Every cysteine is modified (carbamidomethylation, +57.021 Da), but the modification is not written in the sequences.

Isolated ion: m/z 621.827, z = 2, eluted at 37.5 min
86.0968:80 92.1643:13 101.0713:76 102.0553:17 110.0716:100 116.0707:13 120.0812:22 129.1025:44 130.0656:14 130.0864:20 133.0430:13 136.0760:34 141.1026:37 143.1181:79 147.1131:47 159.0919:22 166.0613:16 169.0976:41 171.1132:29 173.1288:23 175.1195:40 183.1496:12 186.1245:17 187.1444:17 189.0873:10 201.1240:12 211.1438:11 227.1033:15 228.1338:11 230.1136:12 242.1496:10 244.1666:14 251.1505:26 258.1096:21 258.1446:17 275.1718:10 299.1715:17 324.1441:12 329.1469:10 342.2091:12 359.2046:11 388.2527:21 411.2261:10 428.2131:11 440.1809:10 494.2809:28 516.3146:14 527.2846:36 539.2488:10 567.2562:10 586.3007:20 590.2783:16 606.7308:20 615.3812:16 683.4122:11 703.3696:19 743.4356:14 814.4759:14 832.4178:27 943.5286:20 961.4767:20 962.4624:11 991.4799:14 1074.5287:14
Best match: APLEEGSLSPSR
Confidence in the match: very high
Modified residues: none; Matched intensity: 24%; Protein: Raftlin-2 (Rftn2, Q8CHX7); Residues: 444-455; Taxon: Mus musculus
Assigned peaks:
86.0968,immonium L/I
102.0553,immonium E
141.1026,a2
169.0976,b2
175.1195,y1
258.1446,internal GSL
359.2046,y3
411.2261,b4
586.3007,y11++
703.3696,y7
832.4178,y8
961.4767,y9
1074.5287,y10

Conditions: The sample was prepared from Mus musculus. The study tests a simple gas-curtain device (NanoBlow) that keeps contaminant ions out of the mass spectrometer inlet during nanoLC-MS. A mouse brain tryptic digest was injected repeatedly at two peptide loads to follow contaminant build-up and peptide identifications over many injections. Recorded for this sample: material: brain tryptic digest; dose: 100 ng peptide injected. Digestion enzyme: trypsin. These are HCD spectra acquired on Q Exactive.